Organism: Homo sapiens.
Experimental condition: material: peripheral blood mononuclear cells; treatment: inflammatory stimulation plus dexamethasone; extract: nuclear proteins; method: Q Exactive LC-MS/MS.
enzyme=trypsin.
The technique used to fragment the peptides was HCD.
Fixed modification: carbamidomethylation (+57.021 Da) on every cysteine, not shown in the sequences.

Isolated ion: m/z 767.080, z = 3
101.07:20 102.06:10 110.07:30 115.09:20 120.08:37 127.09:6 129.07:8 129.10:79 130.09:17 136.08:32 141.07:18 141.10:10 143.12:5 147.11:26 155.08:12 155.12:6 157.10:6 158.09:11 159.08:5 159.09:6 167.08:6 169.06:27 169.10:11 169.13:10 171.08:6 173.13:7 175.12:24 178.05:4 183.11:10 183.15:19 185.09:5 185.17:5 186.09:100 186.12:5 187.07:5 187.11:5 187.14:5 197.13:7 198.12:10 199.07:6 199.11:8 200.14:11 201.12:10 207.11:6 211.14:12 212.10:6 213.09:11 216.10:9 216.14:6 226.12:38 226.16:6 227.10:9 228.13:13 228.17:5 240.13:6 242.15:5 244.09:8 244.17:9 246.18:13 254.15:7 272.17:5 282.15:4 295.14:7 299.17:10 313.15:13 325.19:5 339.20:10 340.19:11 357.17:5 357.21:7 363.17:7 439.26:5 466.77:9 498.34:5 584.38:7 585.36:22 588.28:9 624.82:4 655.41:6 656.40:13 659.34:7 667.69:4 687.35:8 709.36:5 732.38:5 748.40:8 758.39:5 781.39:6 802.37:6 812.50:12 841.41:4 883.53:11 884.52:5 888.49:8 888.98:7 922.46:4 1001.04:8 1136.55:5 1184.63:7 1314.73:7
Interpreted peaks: 186.09: b2 | 129.10: y1-H2O | 120.08: F immonium | 169.06: b2-NH3 | 147.11: y1 | 585.36: y5 | 101.07: Q immonium | 130.09: y1-NH3 | 313.15: int. PQS | 228.13: int. AGV | 656.40: y6 | 246.18: y2 | 812.50: y8 | 340.19: int. PLQ(+0.98) | 883.53: y9 | 158.09: a2 | 299.17: b3 | 339.20: int. LPQ | 888.49: y17 2+ | 687.35: int. PQSFQV | 1001.04: y19 2+ | 363.17: int. QSF | 357.21: y3-H2O | 295.14: int. PQS-H2O | 1314.73: y13 | 228.17: y2-H2O | 325.19: int. NLP | 439.26: int. PLQ(+0.98)V | 758.39: b7 | 282.15: b3-NH3 | 667.69: y19 3+
Putative peptide: ANLPQSFQVDTSKAGVAPLQ(+0.98)VK
ID confidence: 99%
PTMs: deamidation on Q20
Molecular formula: C102H167N27O33
Intensity explained: 46%
Cleavages seen: 11 of 21
From protein: Filamin-A (FLNA, P21333)
Precursor neutral mass: 2298.218 Da
Order not shown by the fragments: A1-N2, P4-Q5, S6-F7, Q8-V9, D10-K13, G15-V16, P18-Q20